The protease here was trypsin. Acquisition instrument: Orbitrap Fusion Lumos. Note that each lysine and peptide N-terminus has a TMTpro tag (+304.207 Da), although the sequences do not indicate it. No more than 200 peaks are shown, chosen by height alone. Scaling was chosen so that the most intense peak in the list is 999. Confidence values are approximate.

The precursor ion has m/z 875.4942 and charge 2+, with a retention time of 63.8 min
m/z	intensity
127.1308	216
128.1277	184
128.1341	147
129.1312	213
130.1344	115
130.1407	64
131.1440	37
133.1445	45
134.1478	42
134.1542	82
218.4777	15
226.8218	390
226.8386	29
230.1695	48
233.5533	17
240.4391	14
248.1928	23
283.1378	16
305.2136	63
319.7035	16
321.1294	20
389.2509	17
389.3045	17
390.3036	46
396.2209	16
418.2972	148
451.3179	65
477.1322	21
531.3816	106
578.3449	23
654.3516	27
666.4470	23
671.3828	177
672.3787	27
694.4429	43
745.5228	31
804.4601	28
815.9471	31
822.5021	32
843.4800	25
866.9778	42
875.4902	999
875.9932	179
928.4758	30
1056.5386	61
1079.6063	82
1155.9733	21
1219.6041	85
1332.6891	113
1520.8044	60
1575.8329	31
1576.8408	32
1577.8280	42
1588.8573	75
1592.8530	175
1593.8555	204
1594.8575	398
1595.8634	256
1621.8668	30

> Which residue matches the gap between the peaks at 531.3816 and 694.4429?
gap=163.0613; residue=tyrosine (Y); residue mass=163.0633

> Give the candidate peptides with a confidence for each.
LLYQQEPANLTR
How sure: 99%

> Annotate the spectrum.
127.1308 reporter ion; 128.1277 reporter ion; 128.1341 reporter ion; 129.1312 reporter ion; 130.1344 reporter ion; 130.1407 reporter ion; 131.1440 reporter ion; 133.1445 reporter ion; 134.1478 reporter ion; 134.1542 reporter ion; 283.1378 int. PAN; 305.2136 tag ion; 389.2509 y3; 390.3036 a1; 396.2209 int. PANL; 418.2972 b1; 531.3816 b2; 654.3516 y6-17; 666.4470 a3; 671.3828 y6; 694.4429 b3; 822.5021 b4; 866.9778 precursor-17^2+; 875.4902 precursor^2+; 875.9932 precursor^2+ isotope; 928.4758 y8; 1056.5386 y9; 1079.6063 b6; 1219.6041 y10; 1332.6891 y11